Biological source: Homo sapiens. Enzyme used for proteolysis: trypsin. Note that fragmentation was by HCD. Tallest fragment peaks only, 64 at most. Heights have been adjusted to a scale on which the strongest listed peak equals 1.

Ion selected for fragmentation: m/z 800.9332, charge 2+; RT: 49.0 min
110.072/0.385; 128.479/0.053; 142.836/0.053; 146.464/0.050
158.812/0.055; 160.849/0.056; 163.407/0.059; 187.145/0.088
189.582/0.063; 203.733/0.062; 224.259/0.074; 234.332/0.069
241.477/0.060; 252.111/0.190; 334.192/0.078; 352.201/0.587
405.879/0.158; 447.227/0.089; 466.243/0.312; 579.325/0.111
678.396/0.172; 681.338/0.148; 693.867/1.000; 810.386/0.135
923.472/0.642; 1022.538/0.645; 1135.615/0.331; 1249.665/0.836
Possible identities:
#1 TLHNLVIQ(deam)YASQGR (confidence 0.98)
Share of listed intensity explained: 88%; Observed mass: 1599.852 Da
Matched peaks:
110.072/0.385 "imm(H)"; 128.479/0.053 "unassigned"; 142.836/0.053 "unassigned"; 146.464/0.050 "unassigned"
158.812/0.055 "unassigned"; 160.849/0.056 "unassigned"; 163.407/0.059 "unassigned"; 187.145/0.088 "a(2)"
189.582/0.063 "unassigned"; 203.733/0.062 "unassigned"; 224.259/0.074 "unassigned"; 234.332/0.069 "unassigned"
241.477/0.060 "unassigned"; 252.111/0.190 "int(HN)"; 334.192/0.078 "b(3)-H2O"; 352.201/0.587 "b(3)"
405.879/0.158 "unassigned"; 447.227/0.089 "y(4)"; 466.243/0.312 "b(4)"; 579.325/0.111 "b(5)"
678.396/0.172 "b(6)"; 681.338/0.148 "y(6)"; 693.867/1.000 "y(12)^2+"; 810.386/0.135 "y(7)"
923.472/0.642 "y(8)"; 1022.538/0.645 "y(9)"; 1135.615/0.331 "y(10)"; 1249.665/0.836 "y(11)"